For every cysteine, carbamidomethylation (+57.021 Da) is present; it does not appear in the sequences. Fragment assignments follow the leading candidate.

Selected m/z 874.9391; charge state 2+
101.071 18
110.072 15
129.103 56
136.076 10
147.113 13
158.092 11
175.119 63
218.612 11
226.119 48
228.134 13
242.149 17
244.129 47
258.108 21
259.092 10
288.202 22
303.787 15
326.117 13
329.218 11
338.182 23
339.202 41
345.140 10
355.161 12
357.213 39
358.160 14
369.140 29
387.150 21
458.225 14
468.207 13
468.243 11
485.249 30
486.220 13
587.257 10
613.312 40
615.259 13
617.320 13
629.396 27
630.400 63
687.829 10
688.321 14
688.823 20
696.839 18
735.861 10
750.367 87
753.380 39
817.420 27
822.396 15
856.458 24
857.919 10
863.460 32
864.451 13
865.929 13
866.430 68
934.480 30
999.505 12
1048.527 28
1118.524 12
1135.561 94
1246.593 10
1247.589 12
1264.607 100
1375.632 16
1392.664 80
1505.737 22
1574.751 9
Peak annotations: 175.119 [y1 +R], 338.182 [y2 +Y], 485.249 [y3 +F], 613.312 [y4 +Q], 750.367 [y5 +H], 863.460 [y6 +L], 934.480 [y7 +A], 1048.527 [y8 +N], 1135.561 [y9 +S], 1392.664 [y11 +QE], 696.839 [y11²⁺], 1505.737 [y12 +L], 753.380 [y12²⁺], 817.420 [y13²⁺ +K], 244.129 [b2 +DK], 357.213 [b3 +L], 999.505 [b9], 1264.607 [b11 +HQ], 1574.751 [b13 +FY], 158.092 [y1-NH3], 1118.524 [y9-NH3], 1246.593 [y10-H2O], 1375.632 [y11-NH3], 687.829 [y11-H2O²⁺], 688.321 [y11-NH3²⁺], 226.119 [b2-H2O], 339.202 [b3-H2O], 468.243 [b4-NH3], 1247.589 [b11-NH3], 329.218 [a3], 865.929 [prec-H2O²⁺], 866.430 [prec-NH3²⁺], 242.149 [LQ internal], 258.108 [QE internal], 345.140 [QES internal], 458.225 [LQES internal], 101.071 [Imm-Q], 110.072 [Imm-H], 136.076 [Imm-Y], 688.823 [y11-NH3²⁺ isotope]
Putative IDs:
* DKLQESNALHQFYR (prob. 99%)
PTMs: none; Theoretical neutral mass: 1747.8642 Da; Error: -0.3 ppm; Precursor neutral mass: 1747.864 Da; Residues the ladder does not order: Q4-E5

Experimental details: Sampled organism(s): Actinia fragacea. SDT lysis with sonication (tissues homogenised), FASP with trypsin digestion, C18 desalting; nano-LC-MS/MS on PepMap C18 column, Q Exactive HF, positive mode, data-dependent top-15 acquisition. The sample: extract: SDT buffer protein extract, trypsin digest. The proteins had been digested by trypsin. Instrument = Q Exactive HF; fragmentation = HCD.